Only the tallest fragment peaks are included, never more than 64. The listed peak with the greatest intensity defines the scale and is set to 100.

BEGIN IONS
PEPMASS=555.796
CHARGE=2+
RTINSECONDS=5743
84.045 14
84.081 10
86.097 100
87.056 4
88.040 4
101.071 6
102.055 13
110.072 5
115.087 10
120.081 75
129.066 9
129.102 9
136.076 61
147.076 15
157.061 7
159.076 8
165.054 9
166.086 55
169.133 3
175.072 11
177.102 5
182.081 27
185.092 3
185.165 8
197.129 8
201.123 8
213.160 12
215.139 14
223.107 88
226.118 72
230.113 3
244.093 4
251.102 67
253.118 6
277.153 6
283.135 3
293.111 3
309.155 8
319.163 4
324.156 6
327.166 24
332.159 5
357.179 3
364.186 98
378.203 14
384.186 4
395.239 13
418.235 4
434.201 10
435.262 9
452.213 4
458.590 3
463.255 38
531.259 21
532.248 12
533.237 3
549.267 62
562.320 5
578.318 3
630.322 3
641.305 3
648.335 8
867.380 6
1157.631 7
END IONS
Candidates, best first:
1. SYLVVPQTGF (prob. 99%)
Share of listed intensity explained: 77%
Bond coverage: 8 of 9
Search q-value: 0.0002
Protein match: Intermembrane lipid transfer protein VPS13C (VPS13C, Q709C8)
Protein positions: 697-706
Observed mass: 1109.577 Da
Stretches of unproven order: S1-Y2
Assigned peaks: imm Q-NH3 at 84.05; imm L/I at 86.10; imm Q at 101.07; imm F at 120.08; imm Y at 136.08; internal TG at 159.08; y1 at 166.09; internal VP-CO at 169.13; internal LV-CO at 185.17; internal VP at 197.13; internal LV at 213.16; y2 at 223.11; internal PQ at 226.12; internal QT at 230.11; b2 at 251.10; internal YL at 277.15; internal PQT-H2O at 309.16; y3 at 324.16; internal PQT at 327.17; b3 at 364.19; internal PQTG at 384.19; y4-H2O at 434.20; a4 at 435.26; y4 at 452.21; b4 at 463.26; y5-H2O at 531.26; y5 at 549.27; b5 at 562.32; y6-H2O at 630.32; y6 at 648.34

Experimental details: Sample source (organism): Homo sapiens. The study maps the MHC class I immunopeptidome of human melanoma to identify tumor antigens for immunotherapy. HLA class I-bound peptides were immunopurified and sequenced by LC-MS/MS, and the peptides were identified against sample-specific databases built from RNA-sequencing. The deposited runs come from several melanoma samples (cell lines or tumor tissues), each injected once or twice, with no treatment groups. Experimental condition: extract: MHC class I immunoprecipitated peptides. The analysis was done without digesting the sample with a protease. Acquisition instrument: orbitrap.